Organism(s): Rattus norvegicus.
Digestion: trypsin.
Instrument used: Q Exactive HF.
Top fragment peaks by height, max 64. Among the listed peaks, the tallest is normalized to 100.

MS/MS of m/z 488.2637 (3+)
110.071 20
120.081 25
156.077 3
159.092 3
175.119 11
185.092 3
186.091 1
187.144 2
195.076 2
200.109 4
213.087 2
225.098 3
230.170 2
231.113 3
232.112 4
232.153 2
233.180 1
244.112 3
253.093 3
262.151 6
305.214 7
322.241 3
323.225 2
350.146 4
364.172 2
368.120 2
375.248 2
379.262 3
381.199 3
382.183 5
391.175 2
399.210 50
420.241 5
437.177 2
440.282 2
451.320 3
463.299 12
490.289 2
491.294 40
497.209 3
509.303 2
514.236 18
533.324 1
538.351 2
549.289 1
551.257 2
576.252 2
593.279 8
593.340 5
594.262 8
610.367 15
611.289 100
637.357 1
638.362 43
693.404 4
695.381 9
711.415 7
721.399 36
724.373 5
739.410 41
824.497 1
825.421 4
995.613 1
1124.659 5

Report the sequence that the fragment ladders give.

Taking the precursor at m/z 488.2637 with its charge of 3+, we get a neutral mass of 1461.769 Da.

y ladder, read from the C-terminal end, beginning with water plus a proton (19.018):
y1 175.119: +156.101 = R
y2 262.151: +87.032 = S
y3 399.210: +137.059 = H
y4 514.236: +115.026 = D
y5 611.289: +97.053 = P
y6 724.373: +113.084 = L/I
y7 825.421: +101.048 = T
MH+ - last y ion: 637.36 = a gap that may be F + W, after taking off the terminal +304.21 (this step gives no order)

b ions read from the N-terminal end; the starting point is a proton (1.007):
b1 491.294: +490.287 = W with the terminal +304.21
b2 638.362: +147.068 = F
b3 739.410: +101.048 = T

Calculated mass 1461.769 Da; matched peptide (tmtpro)-WFTIPDHSR. The steps do not tell L from I, so the letters chosen there are not shown by the ladders.

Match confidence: secure, 99%
Peak labels: y1 (175.119), y2 (262.151), y3 (399.210), y3 2+ (200.109), y4 (514.236), y5 (611.289), y6 (724.373), y7 (825.421), b1 (491.294), b2 (638.362), b3 (739.410), y3-H2O (381.199), y3-NH3 (382.183), y4-NH3 (497.209), y5-H2O (593.279), y5-NH3 (594.262), b3-H2O (721.399), a1 (463.299), a2 (610.367), a3 (711.415), internal-PD-CO (185.092), internal-PD (213.087), internal-HS (225.098), internal-DH (253.093), internal-PDH (350.146), internal-PDHS (437.177), imm H (110.071), imm F (120.081), imm W (159.092), intact tag (305.214)